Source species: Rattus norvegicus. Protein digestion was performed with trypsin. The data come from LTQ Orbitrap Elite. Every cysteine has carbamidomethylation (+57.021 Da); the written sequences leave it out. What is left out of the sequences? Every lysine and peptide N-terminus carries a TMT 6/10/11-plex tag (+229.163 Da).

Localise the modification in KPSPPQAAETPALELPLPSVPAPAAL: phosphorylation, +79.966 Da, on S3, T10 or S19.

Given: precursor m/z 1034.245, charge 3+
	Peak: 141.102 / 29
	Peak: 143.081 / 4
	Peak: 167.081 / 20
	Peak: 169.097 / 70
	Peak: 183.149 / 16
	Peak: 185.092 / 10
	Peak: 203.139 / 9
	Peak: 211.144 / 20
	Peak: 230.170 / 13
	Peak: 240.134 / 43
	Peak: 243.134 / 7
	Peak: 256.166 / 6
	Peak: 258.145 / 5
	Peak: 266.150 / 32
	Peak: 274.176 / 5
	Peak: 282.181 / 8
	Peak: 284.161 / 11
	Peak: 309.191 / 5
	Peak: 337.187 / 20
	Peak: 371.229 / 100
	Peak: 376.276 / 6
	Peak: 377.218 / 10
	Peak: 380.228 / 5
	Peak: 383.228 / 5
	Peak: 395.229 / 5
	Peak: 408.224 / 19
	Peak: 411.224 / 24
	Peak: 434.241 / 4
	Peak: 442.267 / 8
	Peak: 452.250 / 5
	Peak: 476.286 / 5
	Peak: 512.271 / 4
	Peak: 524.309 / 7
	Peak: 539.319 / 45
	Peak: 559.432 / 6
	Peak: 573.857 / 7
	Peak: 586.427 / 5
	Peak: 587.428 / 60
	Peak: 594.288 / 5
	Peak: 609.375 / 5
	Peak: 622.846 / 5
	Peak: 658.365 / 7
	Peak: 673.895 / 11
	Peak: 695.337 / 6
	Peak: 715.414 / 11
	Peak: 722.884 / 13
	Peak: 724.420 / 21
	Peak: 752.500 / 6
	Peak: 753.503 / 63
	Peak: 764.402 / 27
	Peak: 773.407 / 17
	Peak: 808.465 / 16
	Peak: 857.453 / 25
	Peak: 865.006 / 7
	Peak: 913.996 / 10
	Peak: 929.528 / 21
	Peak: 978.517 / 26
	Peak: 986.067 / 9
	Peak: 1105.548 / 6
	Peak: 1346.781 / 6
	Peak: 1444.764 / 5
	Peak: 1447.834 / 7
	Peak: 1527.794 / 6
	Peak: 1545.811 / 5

The location is S3: KPS(ph)PPQAAETPALELPLPSVPAPAAL. Take b8++ at 658.365, b9++ at 722.884 and b9 at 1444.764: this evidence fits S3 and not T10. A modification at S3 accounts for b10++ at 773.407, b12++ at 857.453 and b14++ at 978.517, whereas one at S19 does not.

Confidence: 99%
Assignments:
int(PA-CO): 141.10
int(AA): 143.08
int(PS-H2O): 167.08
int(PA): 169.10
int(LP-CO): 183.15
int(PS): 185.09
y2: 203.14
int(LP): 211.14
intact tag: 230.17
int(APA): 240.13
int(LE): 243.13
y3-H2O: 256.17
int(PAP): 266.15
y3: 274.18
int(PAL): 282.18
int(PSV): 284.16
int(PAPA): 337.19
y4: 371.23
int(TPAL): 383.23
int(PLPS): 395.23
int(PAPAA): 408.22
int(PALE): 411.22
y5: 442.27
int(PSVPA): 452.25
int(PALEL): 524.31
y6: 539.32
a1: 559.43
b7-H3PO4++: 573.86
b1: 587.43
int(PPQAAE): 594.29
b8-H3PO4++: 609.38
b7++: 622.85
b8++: 658.37
b9-H3PO4++: 673.90
b9++: 722.88
b10-H3PO4++: 724.42
b3-H3PO4: 753.50
b10-H2O++: 764.40
b10++: 773.41
b12-H3PO4++: 808.47
b12++: 857.45
b13-H3PO4++: 865.01
b13++: 914.00
b14-H3PO4++: 929.53
b14++: 978.52
b15-H3PO4++: 986.07
b9-H3PO4: 1346.78
b9: 1444.76
b10-H3PO4: 1447.83
b10-H2O: 1527.79
b10: 1545.81